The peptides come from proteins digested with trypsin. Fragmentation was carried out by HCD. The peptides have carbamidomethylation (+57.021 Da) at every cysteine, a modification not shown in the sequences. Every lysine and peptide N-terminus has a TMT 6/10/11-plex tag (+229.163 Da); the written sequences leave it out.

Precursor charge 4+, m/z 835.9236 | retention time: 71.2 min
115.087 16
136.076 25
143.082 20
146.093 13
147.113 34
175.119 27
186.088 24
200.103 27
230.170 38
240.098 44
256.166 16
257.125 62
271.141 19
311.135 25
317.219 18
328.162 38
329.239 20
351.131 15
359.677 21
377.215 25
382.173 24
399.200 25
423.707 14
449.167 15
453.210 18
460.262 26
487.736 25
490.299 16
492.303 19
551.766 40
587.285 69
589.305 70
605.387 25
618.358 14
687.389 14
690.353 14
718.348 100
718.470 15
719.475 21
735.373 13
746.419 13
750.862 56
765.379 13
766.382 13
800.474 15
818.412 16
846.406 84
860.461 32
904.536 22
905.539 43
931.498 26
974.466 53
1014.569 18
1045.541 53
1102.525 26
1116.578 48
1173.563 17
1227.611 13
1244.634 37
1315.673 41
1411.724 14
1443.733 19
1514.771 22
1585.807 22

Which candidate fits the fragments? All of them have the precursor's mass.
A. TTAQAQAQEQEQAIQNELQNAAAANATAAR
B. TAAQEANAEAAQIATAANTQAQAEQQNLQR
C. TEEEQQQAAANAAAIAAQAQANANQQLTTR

Choice C (TEEEQQQAAANAAAIAAQAQANANQQLTTR). The matched b and y ions number 1 for A, 1 for B and 21 for C.

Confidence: near certain
Assignments: 115.087 int(AA-CO), 143.082 int(AA), 175.119 y1, 186.088 int(AN), 200.103 int(QA), 230.170 tag ion, 256.166 int(AAI), 257.125 int(QQ), 271.141 int(QAA), 328.162 int(QQA), 377.215 y3, 399.200 int(QQAA), 460.262 b2, 490.299 y4, 589.305 b3, 618.358 y5, 690.353 a4, 718.348 b4, 746.419 y6, 818.412 a5, 846.406 b5, 860.461 y7, 931.498 y8, 974.466 b6, 1045.541 y9, 1102.525 b7, 1116.578 y10, 1173.563 b8, 1227.611 y11-NH3, 1244.634 y11, 1315.673 y12, 1443.733 y13, 1514.771 y14, 1585.807 y15